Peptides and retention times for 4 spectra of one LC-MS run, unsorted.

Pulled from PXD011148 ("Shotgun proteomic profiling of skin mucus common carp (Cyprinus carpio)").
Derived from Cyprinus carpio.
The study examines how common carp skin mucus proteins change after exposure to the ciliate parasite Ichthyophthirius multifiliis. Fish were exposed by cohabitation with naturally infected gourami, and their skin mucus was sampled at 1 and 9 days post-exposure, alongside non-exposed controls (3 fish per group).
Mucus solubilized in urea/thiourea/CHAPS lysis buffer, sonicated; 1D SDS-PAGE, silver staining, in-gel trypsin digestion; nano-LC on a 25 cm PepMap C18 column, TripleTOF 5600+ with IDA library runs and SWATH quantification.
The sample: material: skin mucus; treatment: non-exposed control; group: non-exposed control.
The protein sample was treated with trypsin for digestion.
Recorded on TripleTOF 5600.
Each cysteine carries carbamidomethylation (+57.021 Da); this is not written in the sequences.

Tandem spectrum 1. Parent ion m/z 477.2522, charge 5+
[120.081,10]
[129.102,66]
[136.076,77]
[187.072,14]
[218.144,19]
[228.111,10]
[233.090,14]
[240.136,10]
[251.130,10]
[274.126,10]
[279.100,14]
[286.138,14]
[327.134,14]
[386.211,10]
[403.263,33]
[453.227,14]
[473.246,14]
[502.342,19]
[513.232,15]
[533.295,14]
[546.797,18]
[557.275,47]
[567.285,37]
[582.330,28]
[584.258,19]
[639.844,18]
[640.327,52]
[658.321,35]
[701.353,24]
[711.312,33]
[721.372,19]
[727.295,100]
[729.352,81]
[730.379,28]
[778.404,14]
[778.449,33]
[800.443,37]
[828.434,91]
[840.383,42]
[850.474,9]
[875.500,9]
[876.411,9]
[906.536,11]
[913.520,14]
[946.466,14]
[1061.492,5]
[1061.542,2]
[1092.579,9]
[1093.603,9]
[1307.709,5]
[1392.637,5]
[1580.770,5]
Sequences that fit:
1. TSRPDTAVIYDAGEKFEVGKAK	99%
Interpreted peaks: 828.434 (b8); 729.352 (b7); 136.076 (Imm-Y); 129.102 (y1-18); 557.275 (b5); 658.321 (b6); 778.449 (y7); 403.263 (y4); 582.330 (y11^2+); 502.342 (y5); 721.372 (y13^2+); 546.797 (y10^2+); 639.844 (y12^2+); 187.072 (internal DA); 279.100 (internal YD); 906.536 (y8); 120.081 (Imm-F)
Recorded at 37.9 min

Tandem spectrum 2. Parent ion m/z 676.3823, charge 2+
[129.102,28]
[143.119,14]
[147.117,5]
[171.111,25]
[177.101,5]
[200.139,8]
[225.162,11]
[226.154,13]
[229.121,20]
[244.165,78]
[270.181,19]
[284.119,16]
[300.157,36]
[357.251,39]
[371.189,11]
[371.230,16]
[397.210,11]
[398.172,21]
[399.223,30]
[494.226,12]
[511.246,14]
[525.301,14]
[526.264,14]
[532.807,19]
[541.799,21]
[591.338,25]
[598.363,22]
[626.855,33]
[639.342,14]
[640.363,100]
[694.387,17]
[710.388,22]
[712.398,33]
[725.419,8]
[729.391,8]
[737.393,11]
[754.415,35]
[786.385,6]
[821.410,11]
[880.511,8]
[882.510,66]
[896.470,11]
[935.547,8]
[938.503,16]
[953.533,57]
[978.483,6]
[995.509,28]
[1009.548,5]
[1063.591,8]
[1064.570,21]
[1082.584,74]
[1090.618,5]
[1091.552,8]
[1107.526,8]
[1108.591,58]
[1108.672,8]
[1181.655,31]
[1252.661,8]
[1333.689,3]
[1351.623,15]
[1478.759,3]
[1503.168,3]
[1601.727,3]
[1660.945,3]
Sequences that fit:
1. VAVEAKNPADLPK	99%
Interpreted peaks: 640.363 (y6); 244.165 (y2); 1082.584 (y10); 882.510 (y8); 1108.591 (b11); 953.533 (y9); 357.251 (y3); 300.157 (internal AVE); 754.415 (y7); 626.855 (y12^2+); 712.398 (b7); 1181.655 (y11); 399.223 (b4); 129.102 (y1-18); 995.509 (b10); 171.111 (b2); 591.338 (y11^2+); 598.363 (b6); 541.799 (y10^2+); 1064.570 (y10-18); 270.181 (b3); 694.387 (b7-18); 371.230 (a4); 143.119 (a2); 525.301 (y5-18); 226.154 (y2-18); 397.210 (internal PADL); 737.393 (y7-17); 200.139 (internal AK); 935.547 (y9-18); 1091.552 (b11-17); 978.483 (b10-17)
Recorded at 19.6 min

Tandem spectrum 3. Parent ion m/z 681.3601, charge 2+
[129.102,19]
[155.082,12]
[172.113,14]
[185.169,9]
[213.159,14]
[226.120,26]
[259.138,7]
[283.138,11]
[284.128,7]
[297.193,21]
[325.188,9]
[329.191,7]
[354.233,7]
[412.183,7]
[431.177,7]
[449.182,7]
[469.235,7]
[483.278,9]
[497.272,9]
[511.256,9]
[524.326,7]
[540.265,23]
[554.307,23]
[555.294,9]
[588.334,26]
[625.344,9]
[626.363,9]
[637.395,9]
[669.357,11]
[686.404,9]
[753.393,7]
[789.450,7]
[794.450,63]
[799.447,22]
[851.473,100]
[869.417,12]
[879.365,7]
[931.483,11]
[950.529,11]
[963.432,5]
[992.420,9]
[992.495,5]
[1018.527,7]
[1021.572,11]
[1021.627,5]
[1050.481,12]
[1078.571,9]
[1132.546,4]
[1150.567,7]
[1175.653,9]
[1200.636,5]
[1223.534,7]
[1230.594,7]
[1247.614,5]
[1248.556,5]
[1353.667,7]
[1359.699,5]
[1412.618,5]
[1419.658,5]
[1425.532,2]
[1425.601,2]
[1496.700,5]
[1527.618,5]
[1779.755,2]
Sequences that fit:
1. GEPGAVGPPGLTGPR	99%
Interpreted peaks: 851.473 (y9); 794.450 (y8); 588.334 (y13^2+); 226.120 (internal PGA); 950.529 (y10); 1021.572 (y11); 1175.653 (y13); 325.188 (internal PGAV); 511.256 (b6); 329.191 (y3); 284.128 (b3); 412.183 (b5)
Recorded at 31.8 min

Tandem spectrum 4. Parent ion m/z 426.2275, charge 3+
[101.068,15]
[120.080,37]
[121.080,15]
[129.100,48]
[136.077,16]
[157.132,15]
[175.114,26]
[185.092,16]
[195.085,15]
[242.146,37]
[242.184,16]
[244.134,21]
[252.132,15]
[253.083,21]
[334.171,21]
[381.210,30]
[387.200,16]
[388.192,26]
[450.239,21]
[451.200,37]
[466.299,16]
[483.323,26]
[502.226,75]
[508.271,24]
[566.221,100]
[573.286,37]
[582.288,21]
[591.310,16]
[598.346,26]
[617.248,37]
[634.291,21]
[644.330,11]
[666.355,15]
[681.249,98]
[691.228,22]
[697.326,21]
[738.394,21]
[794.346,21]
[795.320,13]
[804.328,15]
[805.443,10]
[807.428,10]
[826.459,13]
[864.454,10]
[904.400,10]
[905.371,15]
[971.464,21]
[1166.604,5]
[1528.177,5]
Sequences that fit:
1. LKLQLDDM(+15.99)ER	90%
Interpreted peaks: 566.221 (y4); 681.249 (y5); 502.226 (y4-64); 451.200 (y3); 573.286 (y9-18^2+); 617.248 (y5-64); 483.323 (b4); 582.288 (y9^2+); 794.346 (y6); 242.184 (b2); 466.299 (b4-17); 387.200 (y3-64); 905.371 (y7-17); 826.459 (b7); 904.400 (y7-18)
Recorded at 25.4 min